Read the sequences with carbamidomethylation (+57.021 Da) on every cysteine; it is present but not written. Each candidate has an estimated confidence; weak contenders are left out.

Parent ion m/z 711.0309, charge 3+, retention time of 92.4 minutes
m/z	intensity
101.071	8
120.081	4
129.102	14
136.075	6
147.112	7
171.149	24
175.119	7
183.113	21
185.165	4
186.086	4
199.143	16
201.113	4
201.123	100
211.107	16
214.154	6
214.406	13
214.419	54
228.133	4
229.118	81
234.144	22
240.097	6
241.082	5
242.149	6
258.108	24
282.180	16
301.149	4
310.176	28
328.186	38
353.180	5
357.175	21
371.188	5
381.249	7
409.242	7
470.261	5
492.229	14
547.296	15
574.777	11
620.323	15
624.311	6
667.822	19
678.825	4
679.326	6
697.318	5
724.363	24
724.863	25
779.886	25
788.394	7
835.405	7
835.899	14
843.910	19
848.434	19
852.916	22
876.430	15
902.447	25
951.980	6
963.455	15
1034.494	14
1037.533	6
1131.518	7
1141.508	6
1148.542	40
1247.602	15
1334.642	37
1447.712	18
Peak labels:
  147.112 y1
  234.144 y2
  492.229 y4
  620.323 y5
  848.434 y7
  963.455 y8
  1034.494 y9
  1148.542 y10
  574.777 y10^2
  1247.602 y11
  624.311 y11^2
  1334.642 y12
  667.822 y12^2
  1447.712 y13
  724.363 y13^2
  788.394 y14^2
  852.916 y15^2
  902.447 y16^2
  951.980 y17^2
  229.118 b2
  328.186 b3
  129.102 y1-18
  1131.518 y10-17
  779.886 y14-17^2
  843.910 y15-18^2
  211.107 b2-18
  310.176 b3-18
  409.242 b4-18
  876.430 b16-17^2
  201.123 a2
  171.149 int(VV-28)
  186.086 int(NA)
  199.143 int(VV)
  214.154 int(QL-28)
  240.097 int(EQ-18)
  242.149 int(QL)
  258.108 int(EQ)
  301.149 int(SVN)
  357.175 int(VEQ)
  470.261 int(VEQL)
  101.071 Imm-Q
  724.863 y13^2 M+1
Proposed sequence: EVVVEQLSVNADEVKEESK, 99%
Chemical formula: C90H151N23O36 | Monoisotopic mass: 2130.0692 Da | Matched intensity: 79%

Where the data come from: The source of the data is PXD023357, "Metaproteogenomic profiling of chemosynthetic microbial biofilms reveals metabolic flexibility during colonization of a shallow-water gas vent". Recorded for this sample: organism: microbial mat metagenome (Epsilon- and Gammaproteobacteria); material: filamentous microbial biofilm; setting: shallow-water marine gas vent, about 3 m depth; extract: total protein, Laemmli buffer and urea, in-gel trypsin digest; method: label-free nanoLC-MS/MS, C18, Q Exactive HF, data-dependent acquisition. The proteins were cleaved with trypsin.